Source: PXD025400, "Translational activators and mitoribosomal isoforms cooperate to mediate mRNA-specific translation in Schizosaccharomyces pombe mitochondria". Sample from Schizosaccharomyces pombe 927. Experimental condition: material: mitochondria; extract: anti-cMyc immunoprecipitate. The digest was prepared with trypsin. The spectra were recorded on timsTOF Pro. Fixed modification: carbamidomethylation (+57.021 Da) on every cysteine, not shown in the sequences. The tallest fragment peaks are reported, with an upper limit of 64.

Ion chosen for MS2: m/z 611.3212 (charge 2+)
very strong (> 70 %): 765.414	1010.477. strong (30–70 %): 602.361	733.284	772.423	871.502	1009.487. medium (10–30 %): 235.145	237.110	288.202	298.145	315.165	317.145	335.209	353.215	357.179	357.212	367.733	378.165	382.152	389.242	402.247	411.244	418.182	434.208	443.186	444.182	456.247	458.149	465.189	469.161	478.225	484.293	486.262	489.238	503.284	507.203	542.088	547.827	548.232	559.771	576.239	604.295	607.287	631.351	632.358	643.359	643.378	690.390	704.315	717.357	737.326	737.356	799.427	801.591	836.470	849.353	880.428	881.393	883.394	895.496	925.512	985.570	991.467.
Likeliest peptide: LVEDYVNELK, probability 99%
Modified residues: none; Elemental formula: C55H88N12O19; Error: -0.8 ppm; Intensity explained: 25%; Protein: Triacylglycerol lipase ptl2 (ptl2, O14115); Organism: Schizosaccharomyces pombe; Order not shown by the fragments: L1-V2, E3-D4, E8-K10
Peak assignments: y3 = 389.24, y4 = 503.28, y5 = 602.36, y6 = 765.41, y8 = 1009.49, y4-NH3 = 486.26, y8-H2O = 991.47, NEL internal = 357.18, DYV internal = 378.17, VNEL internal = 456.25